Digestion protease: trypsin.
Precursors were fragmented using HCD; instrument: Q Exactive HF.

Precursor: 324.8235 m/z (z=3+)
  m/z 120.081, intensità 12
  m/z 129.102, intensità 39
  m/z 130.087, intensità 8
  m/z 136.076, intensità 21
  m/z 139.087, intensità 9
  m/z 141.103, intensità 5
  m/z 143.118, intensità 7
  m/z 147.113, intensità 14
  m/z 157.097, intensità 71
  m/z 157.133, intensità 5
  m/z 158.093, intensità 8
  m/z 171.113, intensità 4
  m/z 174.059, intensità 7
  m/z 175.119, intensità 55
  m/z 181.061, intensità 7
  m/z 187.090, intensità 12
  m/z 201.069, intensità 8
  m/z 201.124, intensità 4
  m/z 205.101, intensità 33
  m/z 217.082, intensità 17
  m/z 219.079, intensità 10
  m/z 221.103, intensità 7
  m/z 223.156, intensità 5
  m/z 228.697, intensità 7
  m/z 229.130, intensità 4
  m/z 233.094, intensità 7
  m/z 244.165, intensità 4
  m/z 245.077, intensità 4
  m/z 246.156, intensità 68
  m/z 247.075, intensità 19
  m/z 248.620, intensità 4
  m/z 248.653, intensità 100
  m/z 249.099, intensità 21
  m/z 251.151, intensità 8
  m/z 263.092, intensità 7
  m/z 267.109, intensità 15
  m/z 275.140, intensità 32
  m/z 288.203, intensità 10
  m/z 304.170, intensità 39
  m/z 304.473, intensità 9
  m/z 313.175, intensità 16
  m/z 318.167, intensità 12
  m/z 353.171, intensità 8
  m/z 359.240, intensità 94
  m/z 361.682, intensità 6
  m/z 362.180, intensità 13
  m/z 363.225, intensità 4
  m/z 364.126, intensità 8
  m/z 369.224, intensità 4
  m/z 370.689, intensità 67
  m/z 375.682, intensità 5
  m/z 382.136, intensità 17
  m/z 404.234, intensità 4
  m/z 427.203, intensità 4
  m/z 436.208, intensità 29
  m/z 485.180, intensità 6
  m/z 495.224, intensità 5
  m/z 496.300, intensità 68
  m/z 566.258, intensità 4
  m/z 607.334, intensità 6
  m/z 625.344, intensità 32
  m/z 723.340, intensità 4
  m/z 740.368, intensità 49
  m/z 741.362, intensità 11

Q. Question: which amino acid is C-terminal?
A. That is arginine (R).

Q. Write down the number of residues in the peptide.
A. The peptide is 8 residues long.

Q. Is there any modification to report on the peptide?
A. Negative.

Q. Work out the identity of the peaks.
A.
158.093 → y1-17
175.119 → y1
205.101 → a2
217.082 → int(DE-28)
219.079 → int(MD-28)
223.156 → int(HL-28)
229.130 → y2-17
233.094 → b2
245.077 → int(DE)
246.156 → y2
247.075 → int(MD)
248.653 → y4^2+
249.099 → int(EH-18)
251.151 → int(HL)
267.109 → int(EH)
304.170 → y5-18^2+
313.175 → y5^2+
359.240 → y3
361.682 → y6-18^2+
364.126 → int(DEH-18)
370.689 → y6^2+
382.136 → int(DEH)
427.203 → y7-18^2+
436.208 → y7^2+
495.224 → int(DEHL)
496.300 → y4
607.334 → y5-18
625.344 → y5
723.340 → y6-17
740.368 → y6

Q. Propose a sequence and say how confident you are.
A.
  TMDEHLAR: 99%

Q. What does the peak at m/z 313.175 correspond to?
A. The ion y5^2+ gives the peak at m/z 313.175; it corresponds to the last 5 residues (EHLAR), charge 2+.